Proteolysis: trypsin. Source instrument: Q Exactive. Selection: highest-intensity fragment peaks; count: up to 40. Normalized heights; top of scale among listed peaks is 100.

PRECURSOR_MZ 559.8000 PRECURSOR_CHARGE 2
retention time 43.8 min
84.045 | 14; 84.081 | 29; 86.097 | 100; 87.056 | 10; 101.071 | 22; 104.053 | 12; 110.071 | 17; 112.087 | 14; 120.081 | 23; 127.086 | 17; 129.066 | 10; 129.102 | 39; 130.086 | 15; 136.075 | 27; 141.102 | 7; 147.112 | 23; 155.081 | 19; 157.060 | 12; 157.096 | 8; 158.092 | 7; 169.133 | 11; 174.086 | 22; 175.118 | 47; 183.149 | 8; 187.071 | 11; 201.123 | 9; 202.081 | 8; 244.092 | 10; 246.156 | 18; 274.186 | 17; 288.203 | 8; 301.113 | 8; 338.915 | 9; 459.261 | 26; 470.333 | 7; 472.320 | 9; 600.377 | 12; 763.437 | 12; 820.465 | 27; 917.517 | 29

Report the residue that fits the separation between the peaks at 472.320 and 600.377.
Peak-to-peak difference 128.057; matches glutamine (Q), residue mass 128.059.

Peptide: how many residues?
Residues: 10.

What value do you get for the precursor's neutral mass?
Using (m/z − 1.00728) × 2, the mass is 1117.585 Da.

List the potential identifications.
NSPGYQALLR (secure, 99%)

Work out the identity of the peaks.
86.097 -> immonium L/I, 175.118 -> y1, 917.517 -> y8, 136.075 -> immonium Y, 820.465 -> y7, 459.261 -> y8^2, 101.071 -> immonium Q, 174.086 -> a2, 155.081 -> internal-PG, 127.086 -> internal-PG-CO, 84.045 -> immonium Q-NH3, 112.087 -> immonium R-NH3, 763.437 -> y6, 600.377 -> y5, 87.056 -> a1, 472.320 -> y4, 288.203 -> y2, 202.081 -> b2, 158.092 -> y1-NH3